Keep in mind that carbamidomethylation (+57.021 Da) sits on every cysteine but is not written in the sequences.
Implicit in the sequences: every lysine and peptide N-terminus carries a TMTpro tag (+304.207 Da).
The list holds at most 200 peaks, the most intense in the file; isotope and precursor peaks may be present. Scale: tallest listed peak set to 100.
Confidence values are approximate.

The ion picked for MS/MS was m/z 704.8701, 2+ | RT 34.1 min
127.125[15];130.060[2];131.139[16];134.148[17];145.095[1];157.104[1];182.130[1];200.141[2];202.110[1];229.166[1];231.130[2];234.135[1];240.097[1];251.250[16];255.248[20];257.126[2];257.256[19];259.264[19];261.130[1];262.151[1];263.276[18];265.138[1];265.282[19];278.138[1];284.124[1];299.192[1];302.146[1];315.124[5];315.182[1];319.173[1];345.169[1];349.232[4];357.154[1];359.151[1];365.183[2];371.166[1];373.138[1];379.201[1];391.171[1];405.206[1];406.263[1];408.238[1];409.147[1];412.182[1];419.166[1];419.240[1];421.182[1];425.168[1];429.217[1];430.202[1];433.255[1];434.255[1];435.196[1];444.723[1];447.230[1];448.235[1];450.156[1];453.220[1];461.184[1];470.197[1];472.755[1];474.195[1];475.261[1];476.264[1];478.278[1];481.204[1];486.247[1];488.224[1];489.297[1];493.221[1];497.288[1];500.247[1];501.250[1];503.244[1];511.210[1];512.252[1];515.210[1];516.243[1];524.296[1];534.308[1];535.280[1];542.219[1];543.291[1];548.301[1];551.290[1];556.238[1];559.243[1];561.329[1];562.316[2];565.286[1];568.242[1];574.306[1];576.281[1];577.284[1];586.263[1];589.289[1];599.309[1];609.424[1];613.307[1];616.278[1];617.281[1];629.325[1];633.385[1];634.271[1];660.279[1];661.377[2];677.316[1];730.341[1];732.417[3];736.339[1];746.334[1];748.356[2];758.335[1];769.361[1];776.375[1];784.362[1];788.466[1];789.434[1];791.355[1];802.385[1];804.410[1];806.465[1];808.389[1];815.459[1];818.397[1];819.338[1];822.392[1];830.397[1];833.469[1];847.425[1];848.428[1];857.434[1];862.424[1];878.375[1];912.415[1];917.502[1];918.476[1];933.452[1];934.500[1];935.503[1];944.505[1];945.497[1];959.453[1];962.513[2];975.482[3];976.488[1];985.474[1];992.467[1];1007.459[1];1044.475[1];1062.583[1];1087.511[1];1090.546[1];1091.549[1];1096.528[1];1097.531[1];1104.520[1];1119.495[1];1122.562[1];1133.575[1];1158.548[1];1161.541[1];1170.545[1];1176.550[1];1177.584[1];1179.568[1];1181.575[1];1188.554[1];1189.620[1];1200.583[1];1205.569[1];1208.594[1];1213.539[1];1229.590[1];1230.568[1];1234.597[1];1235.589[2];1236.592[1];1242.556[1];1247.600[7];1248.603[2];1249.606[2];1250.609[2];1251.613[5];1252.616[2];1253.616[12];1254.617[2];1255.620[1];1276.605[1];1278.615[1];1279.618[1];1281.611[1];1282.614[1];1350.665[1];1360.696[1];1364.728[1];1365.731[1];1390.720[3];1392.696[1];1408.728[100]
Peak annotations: 127.125 is tag reporter | 131.139 is tag reporter | 134.148 is tag reporter | 262.151 is y2 | 302.146 is y3-NH3 | 319.173 is y3 | 406.263 is a1 | 429.217 is y4-H2O | 430.202 is y4-NH3 | 434.255 is b1 | 447.230 is y4 | 448.235 is y4 M+1 | 559.243 is y5-NH3 | 562.316 is b2 | 576.281 is y5 | 633.385 is a3 | 661.377 is b3 | 677.316 is y6 | 730.341 is y7-H2O | 732.417 is b4 | 748.356 is y7 | 815.459 is b5-H2O | 830.397 is y8-NH3 | 833.469 is b5 | 847.425 is y8 | 848.428 is y8 M+1 | 944.505 is b6-H2O | 945.497 is b6-NH3 | 962.513 is b6 | 975.482 is y9 | 976.488 is y9 M+1 | 1408.728 is precursor
Suggested sequence: EQVATEQGSR - probable, 90%
Formula: C51[13C]7H98N16[15N]2O22
Bonds covered: 8 of 9
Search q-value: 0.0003
Protein match: Saccharopine dehydrogenase-like oxidoreductase (Sccpdh, A0A3L7HIG1)
Organism: Cricetulus griseus

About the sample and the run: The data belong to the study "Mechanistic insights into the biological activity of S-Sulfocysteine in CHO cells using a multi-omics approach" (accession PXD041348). Sample origin: Cricetulus griseus. Sample details: run type: fraction series; strain: CHO-K1 GS; material: cells; extract: tryptic peptides, high pH reversed-phase fraction; fraction: fraction 1. Peptides were produced with trypsin as the protease. The instrument was timsTOF Pro.